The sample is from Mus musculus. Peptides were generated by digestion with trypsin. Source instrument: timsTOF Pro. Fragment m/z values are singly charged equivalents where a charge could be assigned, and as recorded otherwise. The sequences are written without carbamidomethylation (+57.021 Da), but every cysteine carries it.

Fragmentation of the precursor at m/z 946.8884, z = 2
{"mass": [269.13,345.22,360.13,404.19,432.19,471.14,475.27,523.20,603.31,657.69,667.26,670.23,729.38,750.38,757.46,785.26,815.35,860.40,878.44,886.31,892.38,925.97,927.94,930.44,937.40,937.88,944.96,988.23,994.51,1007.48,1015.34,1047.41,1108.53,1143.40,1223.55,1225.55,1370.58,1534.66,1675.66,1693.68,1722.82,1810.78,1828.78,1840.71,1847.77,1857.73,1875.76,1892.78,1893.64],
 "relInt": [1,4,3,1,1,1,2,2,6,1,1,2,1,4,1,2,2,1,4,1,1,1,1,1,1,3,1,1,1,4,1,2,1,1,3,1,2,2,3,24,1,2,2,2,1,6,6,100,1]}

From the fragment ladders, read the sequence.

The precursor, m/z 946.8884 with charge state 2+, has neutral mass 1891.762 Da.

y series, reading in from the C-terminus, initial value water plus a proton (19.018):
y? 345.22: +326.20 = a gap that this step does not resolve
y? 603.31: +258.09 = a mass that would fit E + E
y? 750.38: +147.07 = F
y? 878.44: +128.06 = Q
y? 1007.48: +129.04 = E
y? 1108.53: +101.05 = T
y? 1223.55: +115.02 = D
y? 1370.58: +147.03 = M(+15.99)
y? 1693.68: +323.10 = a gap consistent with C(+57.02) + Y
Going from the last y ion to the whole peptide (MH+): 199.09 = a gap consistent with A + Q

b ions in order from the N-terminus, measured from a proton (1.007):
b? 360.13: +359.12 = a gap that this step does not resolve
b? 523.20: +163.07 = Y
b? 670.23: +147.03 = M(+15.99)
b? 785.26: +115.03 = D
b? 886.31: +101.05 = T
b? 1015.34: +129.03 = E
b? 1143.40: +128.06 = Q

Given the precursor mass, the b ion at 360.13 and the y ion at 1693.68 break bonds that are 160.03 apart: C(+57.02)

The steps fix [199.09 Da]CYM(ox)DTEQF[258.09 Da][326.20 Da], where a mass stands for residues that they leave open.

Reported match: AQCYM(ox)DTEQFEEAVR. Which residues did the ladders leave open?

Gap 199.09 -> AQ (199.096)
Gap 258.09 -> EE (258.085)
Gap 326.20 -> AVR (326.207)
Its calculated mass is 1891.772 Da, and the precursor gives 1891.762.

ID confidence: very high, 99%
Labelled peaks: {"y3": 345.22, "y5": 603.31, "y6": 750.38, "y7": 878.44, "y8": 1007.48, "y9": 1108.53, "y10": 1223.55, "y11": 1370.58, "y13": 1693.68, "b3": 360.13, "b4": 523.20, "b5": 670.23, "b6": 785.26, "b7": 886.31, "b8": 1015.34, "b9": 1143.40, "y13-H2O": 1675.66, "precursor-H2O 2+": 937.88, "precursor": 1892.78, "int. CYM(ox)": 471.14}